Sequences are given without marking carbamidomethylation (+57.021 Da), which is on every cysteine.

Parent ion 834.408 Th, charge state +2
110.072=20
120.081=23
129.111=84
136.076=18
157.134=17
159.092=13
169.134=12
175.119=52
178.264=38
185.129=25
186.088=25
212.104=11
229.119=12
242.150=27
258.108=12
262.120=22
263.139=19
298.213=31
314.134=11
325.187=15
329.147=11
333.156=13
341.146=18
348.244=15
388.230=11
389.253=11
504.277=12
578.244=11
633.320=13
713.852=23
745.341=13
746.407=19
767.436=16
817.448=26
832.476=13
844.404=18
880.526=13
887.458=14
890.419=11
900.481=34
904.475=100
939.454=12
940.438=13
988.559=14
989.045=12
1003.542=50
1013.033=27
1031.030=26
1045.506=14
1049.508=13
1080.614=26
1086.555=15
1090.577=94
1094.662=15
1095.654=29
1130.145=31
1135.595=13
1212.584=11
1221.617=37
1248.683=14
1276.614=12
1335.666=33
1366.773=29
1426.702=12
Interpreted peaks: 120.081: Imm-F, 175.119: y1, 186.088: b2, 333.156: b3, 389.253: y3, 504.277: y4, 578.244: b5, 633.320: y5, 746.407: y6, 817.448: y7, 904.475: y8, 1003.542: y9, 1090.577: y10, 1221.617: y11, 1335.666: y12
Possible sequences:
1. ANFNMSVSALEDTIR (0.99)
Modifications: none | Chemical formula: C70H114N20O25S | Calculated monoisotopic mass: 1666.7985 Da | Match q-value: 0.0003 | Measured neutral mass: 1666.801 Da | Order not fixed by the main ion series: A1-N2, T13-I14
Apparently also in the isolation window: NEPGADWPLDELASR (2+), giving 341.146: b3, 900.481: y8, 1086.555: y9, 1426.702: y13

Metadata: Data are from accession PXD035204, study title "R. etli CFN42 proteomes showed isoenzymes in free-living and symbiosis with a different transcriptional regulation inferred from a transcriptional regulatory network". The analysed material came from Rhizobium etli CFN 42. Recorded for this sample: strain: CFN42; material: free-living cells; setting: free-living culture; time: 6 h growth; medium: minimal medium with ammonium chloride and succinate. The sample was digested using trypsin. These are HCD spectra acquired on LTQ.